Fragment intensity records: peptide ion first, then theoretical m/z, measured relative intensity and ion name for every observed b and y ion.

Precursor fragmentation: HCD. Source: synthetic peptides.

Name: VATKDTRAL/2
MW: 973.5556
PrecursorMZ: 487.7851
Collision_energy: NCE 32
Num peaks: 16
132.102 1 y1
171.113 32 b2
272.160 5 b3
352.208 30 y6^2
359.240 2 y3
386.719 5 b7^2
400.255 2 b4
402.732 62 y7^2
422.238 5 b8^2
438.251 70 y8^2
460.288 73 y4
515.282 6 b5
575.315 100 y5
703.410 44 y6
804.457 70 y7
875.495 24 y8

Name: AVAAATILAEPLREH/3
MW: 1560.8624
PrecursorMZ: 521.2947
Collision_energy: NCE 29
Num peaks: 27
156.077 16 y1
171.113 94 b2
242.150 34 b3
285.119 4 y2
313.187 10 b4
326.182 11 y5^2
384.224 3 b5
390.704 2 y6^2
426.222 6 y7^2
441.220 6 y3
482.764 22 y8^2
485.272 2 b6
539.306 15 y9^2
554.305 3 y4
589.830 22 y10^2
598.356 1 b7
625.349 32 y11^2
651.357 100 y5
660.867 26 y12^2
696.386 86 y13^2
745.920 2 y14^2
780.400 48 y6
851.437 95 y7
964.521 75 y8
1077.605 17 y9
1178.653 5 y10
1249.690 1 y11

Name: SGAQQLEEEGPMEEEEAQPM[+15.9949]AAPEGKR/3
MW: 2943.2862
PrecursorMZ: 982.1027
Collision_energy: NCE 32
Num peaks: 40
145.061 16 b2
175.119 20 y1
216.098 31 b3
293.669 3 y5^2
303.214 2 y2
329.188 2 y6^2
344.156 39 b4
360.235 22 y3
438.224 1 y8^2
472.215 27 b5
486.750 39 y9^2
489.278 2 y4
585.299 20 b6
586.331 100 y5
657.368 40 y6
714.342 11 b7
715.341 4 y13^2
728.405 32 y7
779.862 2 y14^2
843.384 6 b8
844.383 5 y15^2
875.440 5 y8
958.430 14 y17^2
972.493 77 y9
986.941 25 y18^2
1029.448 3 b10
1051.462 12 y19^2
1100.552 11 y10
1115.983 11 y20^2
1126.501 1 b11
1171.589 11 y11
1180.505 17 y21^2
1237.047 14 y22^2
1257.542 2 b12
1300.631 5 y12
1301.076 4 y23^2
1386.584 2 b13
1429.674 4 y13
1558.717 4 y14
1687.759 2 y15

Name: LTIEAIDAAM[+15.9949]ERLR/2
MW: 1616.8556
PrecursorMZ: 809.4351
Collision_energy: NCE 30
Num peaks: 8
175.119 43 y1
215.139 14 b2
431.732 100 y7^2
444.304 14 y3
528.303 14 b5
581.306 29 y10^2
756.414 29 b7
862.456 29 y7

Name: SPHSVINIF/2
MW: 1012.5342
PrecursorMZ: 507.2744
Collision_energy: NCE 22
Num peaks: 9
166.086 60 y1
279.170 15 y2
368.193 25 b7^2
393.213 4 y3
424.735 37 b8^2
508.251 6 b5
621.336 12 b6
735.378 100 b7
848.462 63 b8

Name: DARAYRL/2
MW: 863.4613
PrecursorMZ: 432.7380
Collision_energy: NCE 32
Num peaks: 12
132.102 16 y1
187.071 6 b2
288.203 2 y2
339.706 2 y5^2
343.172 5 b3
367.191 8 b6^2
375.224 100 y6^2
414.210 3 b4
451.266 7 y3
522.303 23 y4
577.273 9 b5
733.374 4 b6

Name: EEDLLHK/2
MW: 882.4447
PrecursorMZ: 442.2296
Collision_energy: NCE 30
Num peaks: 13
147.113 62 y1
255.674 12 y4^2
259.092 8 b2
284.172 100 y2
313.187 21 y5^2
374.119 3 b3
377.708 3 y6^2
397.256 65 y3
487.203 2 b4
510.340 36 y4
625.367 78 y5
737.346 12 b6
754.409 14 y6